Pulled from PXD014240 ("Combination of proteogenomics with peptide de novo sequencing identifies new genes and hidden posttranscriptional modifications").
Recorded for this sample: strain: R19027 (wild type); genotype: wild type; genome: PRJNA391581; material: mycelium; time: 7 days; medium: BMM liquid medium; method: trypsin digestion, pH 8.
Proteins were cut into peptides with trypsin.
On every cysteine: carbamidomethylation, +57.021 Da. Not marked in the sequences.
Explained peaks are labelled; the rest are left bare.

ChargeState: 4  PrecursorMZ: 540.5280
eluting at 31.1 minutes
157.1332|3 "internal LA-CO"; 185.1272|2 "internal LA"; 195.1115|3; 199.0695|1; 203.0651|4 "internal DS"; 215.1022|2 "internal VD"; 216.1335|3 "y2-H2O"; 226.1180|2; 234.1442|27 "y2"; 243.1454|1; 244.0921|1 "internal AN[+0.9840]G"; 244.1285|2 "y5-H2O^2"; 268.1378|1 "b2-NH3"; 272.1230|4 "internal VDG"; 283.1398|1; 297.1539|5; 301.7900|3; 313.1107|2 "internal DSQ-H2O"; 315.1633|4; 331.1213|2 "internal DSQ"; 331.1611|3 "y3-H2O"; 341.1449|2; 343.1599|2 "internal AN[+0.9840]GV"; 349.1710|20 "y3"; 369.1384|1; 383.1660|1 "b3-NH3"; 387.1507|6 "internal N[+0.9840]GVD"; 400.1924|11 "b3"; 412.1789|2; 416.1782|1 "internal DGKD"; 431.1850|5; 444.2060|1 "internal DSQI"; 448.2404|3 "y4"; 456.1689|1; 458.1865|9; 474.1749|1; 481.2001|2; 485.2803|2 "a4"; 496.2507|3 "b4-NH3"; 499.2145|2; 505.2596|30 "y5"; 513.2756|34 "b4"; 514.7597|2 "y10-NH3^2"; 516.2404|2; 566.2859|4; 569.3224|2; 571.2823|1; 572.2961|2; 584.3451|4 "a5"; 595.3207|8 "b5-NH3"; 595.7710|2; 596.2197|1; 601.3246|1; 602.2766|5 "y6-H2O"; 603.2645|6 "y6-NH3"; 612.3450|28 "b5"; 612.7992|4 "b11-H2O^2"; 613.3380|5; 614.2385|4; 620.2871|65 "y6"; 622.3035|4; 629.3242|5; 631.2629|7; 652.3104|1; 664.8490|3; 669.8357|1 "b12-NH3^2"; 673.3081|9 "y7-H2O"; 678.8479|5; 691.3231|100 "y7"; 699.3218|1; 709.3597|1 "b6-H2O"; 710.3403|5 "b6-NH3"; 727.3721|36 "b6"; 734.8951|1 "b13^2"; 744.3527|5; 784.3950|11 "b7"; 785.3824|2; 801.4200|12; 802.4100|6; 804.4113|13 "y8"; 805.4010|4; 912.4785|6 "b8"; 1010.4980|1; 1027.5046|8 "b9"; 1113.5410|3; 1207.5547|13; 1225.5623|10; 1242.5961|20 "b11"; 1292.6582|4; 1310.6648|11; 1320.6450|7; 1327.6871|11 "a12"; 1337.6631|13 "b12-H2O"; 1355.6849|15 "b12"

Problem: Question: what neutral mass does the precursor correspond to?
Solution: 2158.083 Da; that is (m/z − 1.00728) times 4.

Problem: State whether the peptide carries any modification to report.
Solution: Yes. Mods: deamidation on N15.

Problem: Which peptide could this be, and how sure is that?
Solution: QRDIVDGKDSQILAN[+0.9840]GVDSK, 99%

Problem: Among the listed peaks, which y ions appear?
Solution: y2, y3, y4, y5, y6, y7 and y8.

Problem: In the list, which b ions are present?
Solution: b3, b4, b5, b6, b7, b8, b9, b11, b12 and b13.

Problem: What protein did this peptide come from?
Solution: 40S ribosomal protein S18 (SMACR_01909, A0A8S8ZZK7), residues 89 to 108.